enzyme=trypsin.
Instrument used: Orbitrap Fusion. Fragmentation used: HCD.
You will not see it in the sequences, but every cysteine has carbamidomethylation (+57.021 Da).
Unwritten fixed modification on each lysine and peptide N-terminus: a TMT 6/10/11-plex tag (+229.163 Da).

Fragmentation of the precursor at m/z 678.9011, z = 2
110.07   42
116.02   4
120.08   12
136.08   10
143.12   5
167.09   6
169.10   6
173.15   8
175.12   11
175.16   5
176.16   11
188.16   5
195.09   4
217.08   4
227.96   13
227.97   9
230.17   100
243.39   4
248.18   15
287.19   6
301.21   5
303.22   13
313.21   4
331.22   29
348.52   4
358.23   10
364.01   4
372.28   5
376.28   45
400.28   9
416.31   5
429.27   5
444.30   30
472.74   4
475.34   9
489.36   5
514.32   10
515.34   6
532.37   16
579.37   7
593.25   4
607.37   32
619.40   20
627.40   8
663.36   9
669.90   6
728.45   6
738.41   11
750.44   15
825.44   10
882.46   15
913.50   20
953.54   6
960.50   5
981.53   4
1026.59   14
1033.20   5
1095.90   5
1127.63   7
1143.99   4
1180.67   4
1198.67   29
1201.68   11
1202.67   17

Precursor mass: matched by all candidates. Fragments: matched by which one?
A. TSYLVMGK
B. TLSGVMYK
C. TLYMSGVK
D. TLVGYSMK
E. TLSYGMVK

C.

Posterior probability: 99%
Fragment matches:
  136.08 immonium Y
  230.17 intact tag
  303.22 a1
  331.22 b1
  376.28 y1
  416.31 a2
  444.30 b2
  475.34 y2
  515.34 y3-NH3
  532.37 y3
  579.37 a3
  607.37 b3
  619.40 y4
  669.90 p-H2O++
  738.41 b4
  750.44 y5
  825.44 b5
  882.46 b6
  913.50 y6
  953.54 a7
  981.53 b7
  1026.59 y7